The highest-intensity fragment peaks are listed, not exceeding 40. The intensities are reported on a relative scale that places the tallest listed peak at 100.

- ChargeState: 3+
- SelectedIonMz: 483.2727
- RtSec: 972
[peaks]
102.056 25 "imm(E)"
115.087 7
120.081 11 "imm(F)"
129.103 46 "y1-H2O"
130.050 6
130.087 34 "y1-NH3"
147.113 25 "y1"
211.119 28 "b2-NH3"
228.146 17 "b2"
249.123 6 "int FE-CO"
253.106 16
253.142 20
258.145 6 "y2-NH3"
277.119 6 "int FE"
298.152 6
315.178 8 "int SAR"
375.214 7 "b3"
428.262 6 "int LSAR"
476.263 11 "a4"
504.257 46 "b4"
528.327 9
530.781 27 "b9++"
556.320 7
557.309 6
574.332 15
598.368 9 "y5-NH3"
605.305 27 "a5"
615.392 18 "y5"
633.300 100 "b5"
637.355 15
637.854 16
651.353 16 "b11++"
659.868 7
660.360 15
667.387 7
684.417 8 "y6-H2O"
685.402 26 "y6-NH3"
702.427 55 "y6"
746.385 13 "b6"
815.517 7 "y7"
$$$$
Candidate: ARFEELSARLQK, probability 99%
PTMs: none
Calculated monoisotopic mass: 1446.7943 Da
Matched intensity: 80%
Backbone bonds with an ion: 8 of 11
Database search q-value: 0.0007
From protein: Putative Tol-Pal system protein YbgF (NITMOv2_3693, A0A0K2GGJ8)
Organism: Nitrospira moscoviensis
Measured neutral mass: 1446.796 Da
Order taken from the database: A1-R2, A8-R9, L10-Q11

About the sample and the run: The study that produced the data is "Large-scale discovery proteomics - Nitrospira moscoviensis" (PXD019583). Sample source (organism): Nitrospira moscoviensis. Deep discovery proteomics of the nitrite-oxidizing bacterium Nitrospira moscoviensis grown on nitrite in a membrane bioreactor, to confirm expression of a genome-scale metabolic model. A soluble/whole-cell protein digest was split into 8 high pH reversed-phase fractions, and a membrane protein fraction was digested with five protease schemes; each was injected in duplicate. Conditions of this sample: strain: M-1; genome: NZ_CP011801.1; material: cells; medium: NOB mineral salts medium with nitrite; setting: membrane bioreactor, steady state; extract: membrane protein fraction (DDM solubilised). Cleavage enzyme: trypsin. Spectra were acquired on Q Exactive.